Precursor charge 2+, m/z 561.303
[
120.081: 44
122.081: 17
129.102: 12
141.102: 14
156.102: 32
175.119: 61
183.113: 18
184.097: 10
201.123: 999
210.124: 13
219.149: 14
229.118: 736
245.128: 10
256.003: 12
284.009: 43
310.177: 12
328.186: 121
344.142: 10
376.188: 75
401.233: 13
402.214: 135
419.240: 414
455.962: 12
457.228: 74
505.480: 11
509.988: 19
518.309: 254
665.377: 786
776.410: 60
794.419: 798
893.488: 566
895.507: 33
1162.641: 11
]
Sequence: DIVQ(+0.98)FVPFR, 0.99
Elemental formula: C54H80N12O14; Monoisotopic mass: 1120.5917 Da; Explained intensity: 93%; Bonds covered: 6 of 8; Stretches of unproven order: D1-I2, P7-F8
Fragment annotation:
m/z 175.12: y1
m/z 419.24: y3
m/z 518.31: y4
m/z 665.38: y5
m/z 794.42: y6
m/z 893.49: y7
m/z 229.12: b2
m/z 328.19: b3
m/z 457.23: b4
m/z 402.21: y3-NH3
m/z 310.18: b3-H2O
m/z 201.12: a2
m/z 245.13: int PF
m/z 376.19: int VQ(+0.98)F
m/z 120.08: imm(F)

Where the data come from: Sample origin: Homo sapiens. Proteolysis was carried out with trypsin. Ions fragmented via HCD.